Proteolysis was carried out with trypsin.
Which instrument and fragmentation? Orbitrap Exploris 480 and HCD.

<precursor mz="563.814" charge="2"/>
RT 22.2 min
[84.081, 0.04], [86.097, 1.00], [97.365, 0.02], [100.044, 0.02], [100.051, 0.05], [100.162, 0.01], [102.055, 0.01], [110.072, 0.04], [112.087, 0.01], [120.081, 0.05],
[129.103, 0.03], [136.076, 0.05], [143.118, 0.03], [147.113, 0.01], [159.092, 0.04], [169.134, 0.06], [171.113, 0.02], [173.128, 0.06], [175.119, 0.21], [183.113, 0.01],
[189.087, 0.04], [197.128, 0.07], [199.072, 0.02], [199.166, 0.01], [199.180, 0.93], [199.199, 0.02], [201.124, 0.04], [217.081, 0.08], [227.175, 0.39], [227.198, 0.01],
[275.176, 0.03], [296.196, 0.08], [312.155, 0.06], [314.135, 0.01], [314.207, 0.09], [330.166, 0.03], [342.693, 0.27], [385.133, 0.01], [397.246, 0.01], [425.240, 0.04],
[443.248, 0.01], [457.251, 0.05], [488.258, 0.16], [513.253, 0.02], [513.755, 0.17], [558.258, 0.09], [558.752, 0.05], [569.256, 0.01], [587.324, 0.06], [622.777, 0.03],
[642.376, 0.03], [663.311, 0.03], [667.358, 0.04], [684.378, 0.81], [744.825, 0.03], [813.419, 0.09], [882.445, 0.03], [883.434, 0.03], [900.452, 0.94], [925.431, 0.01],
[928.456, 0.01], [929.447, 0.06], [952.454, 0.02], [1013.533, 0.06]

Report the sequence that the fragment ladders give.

Precursor: m/z 563.814; charge: 2+; neutral mass: 1125.613 Da.

Reading the y ions from the C-terminus, with water plus a proton (19.018) as the start:
y1 175.119: +156.101 = R
y(n) 488.258: +313.139 = a gap of unknown composition
y(n) 587.324: +99.066 = V
y(n) 684.378: +97.054 = P
y(n) 813.419: +129.041 = E
y(n) 900.452: +87.033 = S
y(n) 1013.533: +113.081 = L/I
MH+ - last y ion: 113.09 = L/I

b series, read from the N-terminus, starting from a proton (1.007):
b2 227.175: +226.168 = maybe L/I + L/I
b3 314.207: +87.032 = S
b4 443.248: +129.041 = E

Sequence with mass gaps: LLSEPV{313.139}R. Leu and Ile weigh the same, so both are written L.

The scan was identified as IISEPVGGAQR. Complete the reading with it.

- GGAQ: calculated 313.139, observed 313.139
The whole peptide comes to 1125.614 Da, against 1125.613 measured.

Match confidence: secure
Peak assignments: 86.097 = imm(L/I), 102.055 = imm(E), 112.087 = imm(R-NH3), 169.134 = int(PV-CO), 173.128 = int(IS-CO), 175.119 = y1, 183.113 = int(IS-H2O), 189.087 = int(SE-CO), 197.128 = int(PV), 199.072 = int(SE-H2O), 199.180 = a2, 201.124 = int(IS), 217.081 = int(SE), 227.175 = b2, 296.196 = b3-H2O, 312.155 = int(ISE-H2O), 314.135 = int(SEP), 314.207 = b3, 330.166 = int(ISE), 342.693 = y7 2+, 425.240 = b4-H2O, 443.248 = b4, 488.258 = y5, 587.324 = y6, 667.358 = y7-NH3, 684.378 = y7, 813.419 = y8, 882.445 = y9-H2O, 883.434 = y9-NH3, 900.452 = y9, 1013.533 = y10